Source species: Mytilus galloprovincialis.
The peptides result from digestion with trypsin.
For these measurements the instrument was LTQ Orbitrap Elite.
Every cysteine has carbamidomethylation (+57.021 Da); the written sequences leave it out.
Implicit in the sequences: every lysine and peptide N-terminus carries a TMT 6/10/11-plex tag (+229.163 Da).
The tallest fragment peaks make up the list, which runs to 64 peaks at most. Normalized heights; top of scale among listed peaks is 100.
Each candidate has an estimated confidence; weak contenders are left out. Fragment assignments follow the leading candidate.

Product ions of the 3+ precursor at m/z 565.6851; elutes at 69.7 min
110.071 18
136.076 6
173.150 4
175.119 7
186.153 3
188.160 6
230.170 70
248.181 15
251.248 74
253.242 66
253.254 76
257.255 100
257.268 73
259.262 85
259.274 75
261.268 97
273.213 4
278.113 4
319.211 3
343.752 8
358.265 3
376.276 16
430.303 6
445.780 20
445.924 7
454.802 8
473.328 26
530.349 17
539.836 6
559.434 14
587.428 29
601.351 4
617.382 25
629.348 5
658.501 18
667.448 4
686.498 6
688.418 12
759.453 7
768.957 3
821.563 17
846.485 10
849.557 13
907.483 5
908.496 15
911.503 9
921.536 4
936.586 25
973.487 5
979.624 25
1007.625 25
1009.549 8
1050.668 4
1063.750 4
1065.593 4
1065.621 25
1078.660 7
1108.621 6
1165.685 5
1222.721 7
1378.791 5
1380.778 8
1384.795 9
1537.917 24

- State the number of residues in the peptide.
  10 amino acid residues.

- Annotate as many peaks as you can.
  imm Y at 136.08, tag ion at 230.17, b2²⁺ at 343.75, y1-H2O at 358.27, y1 at 376.28, y2 at 473.33, y3 at 530.35, b6²⁺ at 539.84, a1 at 559.43, b1 at 587.43, y4 at 617.38, a2 at 658.50, b2 at 686.50, y5 at 688.42, y6 at 759.45, a3 at 821.56, y7 at 846.49, b3 at 849.56, b4 at 936.59, b5 at 1007.63, y8 at 1009.55, a6 at 1050.67, b6 at 1078.66, y9 at 1108.62, b7 at 1165.69, b8 at 1222.72

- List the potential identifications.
  KVYSAASGPK
How sure: 90%
Alternatives: none

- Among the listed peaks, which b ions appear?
  b1, b2, b3, b4, b5, b6, b7 and b8.

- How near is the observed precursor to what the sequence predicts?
  Theoretical m/z 565.6851; mass error 0.0 ppm.

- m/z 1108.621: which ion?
  m/z 1108.621 is y9: the last 9 residues (VYSAASGPK), charge 1+.

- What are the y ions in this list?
  y1, y2, y3, y4, y5, y6, y7, y8 and y9.